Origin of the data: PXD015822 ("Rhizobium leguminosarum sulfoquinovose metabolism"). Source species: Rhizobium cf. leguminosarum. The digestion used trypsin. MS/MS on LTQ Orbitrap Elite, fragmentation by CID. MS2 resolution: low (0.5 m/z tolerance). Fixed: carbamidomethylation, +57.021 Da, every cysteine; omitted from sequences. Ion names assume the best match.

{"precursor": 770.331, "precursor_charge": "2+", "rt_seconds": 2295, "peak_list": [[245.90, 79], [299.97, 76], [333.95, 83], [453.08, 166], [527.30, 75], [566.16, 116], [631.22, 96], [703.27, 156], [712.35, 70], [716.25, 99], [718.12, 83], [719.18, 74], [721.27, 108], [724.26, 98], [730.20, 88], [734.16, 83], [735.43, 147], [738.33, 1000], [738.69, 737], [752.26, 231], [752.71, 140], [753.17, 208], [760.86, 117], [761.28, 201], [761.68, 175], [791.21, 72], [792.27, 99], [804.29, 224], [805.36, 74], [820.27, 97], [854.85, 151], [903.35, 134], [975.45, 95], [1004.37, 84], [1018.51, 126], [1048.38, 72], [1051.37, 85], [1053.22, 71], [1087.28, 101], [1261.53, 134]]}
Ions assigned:
y6: 804.29
precursor-H2O++: 761.28
y3: 453.08
y5: 703.27
y10: 1261.53
y7: 903.35
y8: 1018.51
y4: 566.16
b9: 1087.28
b7-NH3: 820.27
y10++: 631.22
b6-H2O: 718.12
y6 13C: 805.36
Sequence: MM[Oxidation]NEDVTHLYDR - tentative, 50% or M[Oxidation]MNEDVTHLYDR - tentative, 50%
Same sequence; the site is what is uncertain.